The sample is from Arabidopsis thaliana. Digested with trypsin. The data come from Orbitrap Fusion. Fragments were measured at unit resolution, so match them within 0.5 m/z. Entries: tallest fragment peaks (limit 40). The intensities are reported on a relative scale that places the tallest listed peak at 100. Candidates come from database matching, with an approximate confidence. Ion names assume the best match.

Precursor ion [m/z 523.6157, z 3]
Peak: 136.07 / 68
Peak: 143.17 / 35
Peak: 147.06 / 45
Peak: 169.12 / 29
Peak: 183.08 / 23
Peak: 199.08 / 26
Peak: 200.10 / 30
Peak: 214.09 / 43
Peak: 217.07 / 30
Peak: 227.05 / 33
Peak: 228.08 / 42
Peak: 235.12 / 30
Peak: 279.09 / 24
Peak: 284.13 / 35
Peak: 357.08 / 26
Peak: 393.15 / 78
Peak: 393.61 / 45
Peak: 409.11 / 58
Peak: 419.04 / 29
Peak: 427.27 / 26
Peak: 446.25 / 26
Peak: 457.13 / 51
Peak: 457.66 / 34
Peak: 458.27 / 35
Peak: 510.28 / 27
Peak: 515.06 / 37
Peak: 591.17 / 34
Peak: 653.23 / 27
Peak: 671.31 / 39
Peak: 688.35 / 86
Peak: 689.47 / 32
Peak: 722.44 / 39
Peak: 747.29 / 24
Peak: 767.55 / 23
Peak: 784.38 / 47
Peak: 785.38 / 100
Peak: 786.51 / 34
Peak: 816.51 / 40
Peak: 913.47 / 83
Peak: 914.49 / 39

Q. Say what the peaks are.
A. 785.38 y6+; 688.35 y5+; 784.38 b7+; 147.06 y1+; 393.61 y6++; 228.08 b2+; 671.31 b6+ or y11++; 786.51 y6+ 13C; 591.17 y4+; 689.47 y5+ 13C; 200.10 a2+; 653.23 b6-H2O+; 427.27 a4+

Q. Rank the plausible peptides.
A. KVNLESLPPWEEK
Certainty: confident, 99%

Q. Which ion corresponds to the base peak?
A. For m/z 785.38, the assignment is y6+: the last 6 residues (PPWEEK), charge 1+.

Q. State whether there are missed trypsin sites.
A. No cut occurred after K1, so the count is 1.

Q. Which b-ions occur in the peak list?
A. b2 and b7.